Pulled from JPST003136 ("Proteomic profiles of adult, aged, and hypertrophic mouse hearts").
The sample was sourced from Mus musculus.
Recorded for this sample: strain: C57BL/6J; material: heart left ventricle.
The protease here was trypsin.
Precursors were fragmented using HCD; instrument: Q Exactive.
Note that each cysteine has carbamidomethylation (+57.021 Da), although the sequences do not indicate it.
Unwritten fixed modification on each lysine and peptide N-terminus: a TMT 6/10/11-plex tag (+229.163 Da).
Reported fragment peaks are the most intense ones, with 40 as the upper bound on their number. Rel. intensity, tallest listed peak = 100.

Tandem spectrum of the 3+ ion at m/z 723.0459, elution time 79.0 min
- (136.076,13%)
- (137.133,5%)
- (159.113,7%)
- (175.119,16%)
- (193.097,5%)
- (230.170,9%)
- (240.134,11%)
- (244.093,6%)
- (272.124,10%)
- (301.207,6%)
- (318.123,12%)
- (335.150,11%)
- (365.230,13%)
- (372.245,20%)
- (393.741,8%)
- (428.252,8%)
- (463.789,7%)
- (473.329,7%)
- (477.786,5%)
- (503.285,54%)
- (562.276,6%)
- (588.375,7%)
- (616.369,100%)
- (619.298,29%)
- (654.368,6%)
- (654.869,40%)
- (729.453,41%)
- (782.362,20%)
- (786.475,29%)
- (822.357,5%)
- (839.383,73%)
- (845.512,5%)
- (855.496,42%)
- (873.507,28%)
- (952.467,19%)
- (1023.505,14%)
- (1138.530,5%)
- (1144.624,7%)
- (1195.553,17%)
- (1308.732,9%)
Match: AAMLLGSVGDALGYGNICR
Confidence: secure, 99%
PTMs: only the fixed ones | Elemental formula: C90[13C]4H156N25[15N]O28S2 | Calculated monoisotopic mass: 2166.1128 Da | Explained intensity: 82% | Taxon: Mus musculus | Order taken from the database: N16-I17
Annotated peaks: 136.076 Y immonium | 175.119 y(1)+ | 230.170 tag ion | 244.093 int. GDA | 272.124 int. VGD | 301.207 b(1)+ | 318.123 y(2)-NH3+ | 335.150 y(2)+ | 372.245 b(2)+ | 503.285 b(3)+ | 562.276 y(4)+ | 588.375 a(4)+ | 616.369 b(4)+ | 619.298 y(5)+ | 729.453 b(5)+ | 782.362 y(6)+ | 786.475 b(6)+ | 822.357 y(7)-NH3+ | 839.383 y(7)+ | 845.512 a(7)+ | 855.496 b(7)-H2O+ | 873.507 b(7)+ | 952.467 y(8)+ | 1023.505 y(9)+ | 1138.530 y(10)+ | 1144.624 b(10)+ | 1195.553 y(11)+